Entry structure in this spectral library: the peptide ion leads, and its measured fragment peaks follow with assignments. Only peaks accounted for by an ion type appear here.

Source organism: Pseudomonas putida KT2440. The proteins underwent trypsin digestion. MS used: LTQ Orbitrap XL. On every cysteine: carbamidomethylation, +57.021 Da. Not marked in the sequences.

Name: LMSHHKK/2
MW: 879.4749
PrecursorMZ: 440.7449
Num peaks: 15
84.081 36 imm K-NH3
86.097 100 imm L/I
110.071 13 imm H
129.102 32 y1-H2O
130.086 11 y1-NH3
147.112 22 y1
217.136 86 a2
245.131 7 b2
266.159 23 int HK
275.208 3 y2
318.682 17 y5²⁺
384.203 28 y6²⁺
412.265 24 y3
636.357 46 y5
767.391 8 y6
Confidence: high, 99%

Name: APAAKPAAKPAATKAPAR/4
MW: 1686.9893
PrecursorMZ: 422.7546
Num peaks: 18
141.102 59 a2
169.097 51 b2
172.108 19 y3²⁺
175.120 14 y1
200.140 38 int AK
240.134 37 b3
343.210 66 y3
368.230 47 int PAAK
404.995 100 y17⁴⁺
405.246 76 y17⁴⁺ 13C
414.246 43 y4
417.252 16 y13³⁺
441.762 38 y9²⁺
507.307 17 y16³⁺
539.659 8 y17³⁺
542.339 5 y5
625.374 95 y13²⁺
882.521 30 y9
Confidence: high, 99%